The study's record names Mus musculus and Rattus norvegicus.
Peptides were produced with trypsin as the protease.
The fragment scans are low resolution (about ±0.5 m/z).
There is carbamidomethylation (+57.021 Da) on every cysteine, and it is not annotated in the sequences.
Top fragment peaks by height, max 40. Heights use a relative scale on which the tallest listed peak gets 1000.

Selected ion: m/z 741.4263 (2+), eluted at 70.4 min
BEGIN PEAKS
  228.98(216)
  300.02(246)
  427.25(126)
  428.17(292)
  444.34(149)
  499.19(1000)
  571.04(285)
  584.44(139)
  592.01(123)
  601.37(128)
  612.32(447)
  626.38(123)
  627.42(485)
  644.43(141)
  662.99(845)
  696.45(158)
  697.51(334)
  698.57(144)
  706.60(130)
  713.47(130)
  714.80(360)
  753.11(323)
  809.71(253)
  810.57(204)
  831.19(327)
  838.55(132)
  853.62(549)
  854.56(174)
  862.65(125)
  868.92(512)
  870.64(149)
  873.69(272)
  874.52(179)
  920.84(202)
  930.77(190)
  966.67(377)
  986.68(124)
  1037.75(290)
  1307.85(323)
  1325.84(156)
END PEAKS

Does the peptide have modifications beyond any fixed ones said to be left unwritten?
Affirmative: formylation on the N-terminus.

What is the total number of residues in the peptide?
13 amino acid residues.

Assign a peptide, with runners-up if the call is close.
1. [+27.9949]-EAAQALLLAELRR [0.90]

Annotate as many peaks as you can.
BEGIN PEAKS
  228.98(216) b2+
  300.02(246) b3+
  427.25(126) none
  428.17(292) b4+
  444.34(149) y3+
  499.19(1000) b5+
  571.04(285) none
  584.44(139) none
  592.01(123) y10++
  601.37(128) none
  612.32(447) b6+
  626.38(123) y5-H2O+
  627.42(485) y11++
  644.43(141) y5+
  662.99(845) y12++
  696.45(158) none
  697.51(334) none
  698.57(144) none
  706.60(130) none
  713.47(130) none
  714.80(360) none
  753.11(323) none
  809.71(253) none
  810.57(204) none
  831.19(327) none
  838.55(132) b8+
  853.62(549) none
  854.56(174) none
  862.65(125) none
  868.92(512) none
  870.64(149) y7+
  873.69(272) none
  874.52(179) none
  920.84(202) none
  930.77(190) none
  966.67(377) none
  986.68(124) none
  1037.75(290) none
  1307.85(323) b12+
  1325.84(156) none
END PEAKS

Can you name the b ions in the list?
b2, b3, b4, b5, b6, b8 and b12.

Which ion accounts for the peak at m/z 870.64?
m/z 870.64 is y7+: the last 7 residues (LLAELRR), charge 1+.

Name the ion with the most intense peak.
At m/z 499.19: b5+, corresponding to the first 5 residues (EAAQA), charge 1+.

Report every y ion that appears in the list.
y3, y5, y7, y10, y11 and y12.